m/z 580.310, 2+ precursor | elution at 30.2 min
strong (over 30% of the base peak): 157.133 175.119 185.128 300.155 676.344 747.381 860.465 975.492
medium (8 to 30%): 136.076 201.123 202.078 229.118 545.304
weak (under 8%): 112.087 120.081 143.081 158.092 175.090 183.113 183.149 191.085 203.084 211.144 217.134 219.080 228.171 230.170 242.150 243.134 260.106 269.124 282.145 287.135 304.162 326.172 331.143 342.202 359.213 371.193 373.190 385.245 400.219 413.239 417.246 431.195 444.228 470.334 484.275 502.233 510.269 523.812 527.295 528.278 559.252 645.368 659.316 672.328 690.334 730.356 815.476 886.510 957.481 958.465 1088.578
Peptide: ALDIAMQLER - very strong, 99%
Mods: none
Theoretical neutral mass: 1158.6067 Da
Matched intensity: 90%
Cleavages seen: 9 of 9
Observed mass: 1158.605 Da
Order not fixed by the main ion series: none
What each peak is:
| m/z | ion |
|---|---|
| 112.087 | imm. R-17 |
| 157.133 | a2 |
| 158.092 | y1-17 |
| 175.090 | int(AM-28) |
| 175.119 | y1 |
| 185.128 | b2 |
| 201.123 | int(LD-28) |
| 203.084 | int(AM) |
| 229.118 | int(LD) |
| 242.150 | int(QL) |
| 243.134 | int(LE) |
| 260.106 | int(MQ) |
| 282.145 | b3-18 |
| 287.135 | y2-17 |
| 300.155 | b3 |
| 304.162 | y2 |
| 331.143 | int(AMQ) |
| 342.202 | int(LDI) |
| 371.193 | int(QLE) |
| 373.190 | int(MQL) |
| 385.245 | a4 |
| 400.219 | y3-17 |
| 413.239 | b4 |
| 417.246 | y3 |
| 431.195 | int(DIAM) |
| 444.228 | int(IAMQ) |
| 484.275 | b5 |
| 502.233 | int(MQLE) |
| 527.295 | y4-18 |
| 528.278 | y4-17 |
| 545.304 | y4 |
| 659.316 | y5-17 |
| 676.344 | y5 |
| 730.356 | y6-17 |
| 747.381 | y6 |
| 860.465 | y7 |
| 957.481 | y8-18 |
| 958.465 | y8-17 |
| 975.492 | y8 |
| 1088.578 | y9 |

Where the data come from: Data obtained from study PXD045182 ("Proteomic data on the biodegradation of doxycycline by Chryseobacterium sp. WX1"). This sample is of Chryseobacterium sp. P567 origin. The protein sample was treated with trypsin for digestion. Setup: Orbitrap Exploris 480, HCD.